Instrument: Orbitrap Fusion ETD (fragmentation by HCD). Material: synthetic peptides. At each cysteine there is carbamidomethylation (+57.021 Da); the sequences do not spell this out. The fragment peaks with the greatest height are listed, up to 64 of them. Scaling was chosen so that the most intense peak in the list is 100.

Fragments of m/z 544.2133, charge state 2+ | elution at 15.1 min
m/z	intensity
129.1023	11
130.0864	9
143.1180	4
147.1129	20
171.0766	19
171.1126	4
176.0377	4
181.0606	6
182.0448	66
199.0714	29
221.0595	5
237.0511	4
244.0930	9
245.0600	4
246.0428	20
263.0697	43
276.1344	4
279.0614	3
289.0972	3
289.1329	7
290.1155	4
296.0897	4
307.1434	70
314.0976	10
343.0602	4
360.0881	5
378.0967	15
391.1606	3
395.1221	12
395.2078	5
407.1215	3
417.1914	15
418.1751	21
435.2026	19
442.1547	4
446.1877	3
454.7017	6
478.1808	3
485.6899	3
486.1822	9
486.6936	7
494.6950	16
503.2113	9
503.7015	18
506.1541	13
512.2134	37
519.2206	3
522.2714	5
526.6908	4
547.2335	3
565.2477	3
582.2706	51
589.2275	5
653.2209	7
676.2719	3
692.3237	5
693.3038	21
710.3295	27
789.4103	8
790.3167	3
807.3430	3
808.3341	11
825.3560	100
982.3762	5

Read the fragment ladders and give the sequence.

Precursor at m/z 544.2133 and 2+, hence neutral mass 1086.412 Da.

Take water plus a proton (19.018) as the start and read the y series from the C-terminus:
y1 147.1129: +128.0951 = K
y2 307.1434: +160.0305 = C(+57.02)
y3 435.2026: +128.0592 = Q
y4 582.2706: +147.0680 = F
y5 710.3295: +128.0589 = Q
y6 825.3560: +115.0265 = D
Intact peptide (MH+) less the final y ion: 262.06 = a gap, perhaps D + M(+15.99), or M + M

With a proton (1.007) as the starting point, the b ladder from the N-terminus reads:
b2 263.0697: +262.0624 = a gap, perhaps D + M(+15.99), or M + M
b3 378.0967: +115.0270 = D
b4 506.1541: +128.0574 = Q
b5 653.2209: +147.0668 = F
Step from the final b ion to the whole peptide (MH+ - H2O): 416.19 = unidentified residues

Combined: [gap 262.0624]DQFQCK. These steps give only the mass of each gap.

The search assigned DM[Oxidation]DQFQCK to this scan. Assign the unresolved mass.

DM[Oxidation] weighs 262.062, for the gap of 262.0624.
The peptide's calculated mass is 1086.411 Da.

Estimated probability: 99%
Matched peaks:
ion	m/z
y1-H2O	129.1023
y1-NH3	130.0864
y1	147.1129
b2-CH4SO	199.0714
internal DQ	244.0930
b2-H2O	245.0600
b2	263.0697
internal QF	276.1344
internal QC	289.0972
y2-H2O	289.1329
y2-NH3	290.1155
y2	307.1434
b3-CH4SO	314.0976
b3-H2O	360.0881
b3	378.0967
internal DQF	391.1606
y3-H2O	417.1914
y3-NH3	418.1751
y3	435.2026
b4-CH4SO	442.1547
y7-NH3^2+	478.1808
b4	506.1541
parent-CH4SO^2+	512.2134
internal DQFQ	519.2206
y4-NH3	565.2477
y4	582.2706
b5-CH4SO	589.2275
b5	653.2209
y5-NH3	693.3038
y5	710.3295
y6-H2O	807.3430
y6-NH3	808.3341
y6	825.3560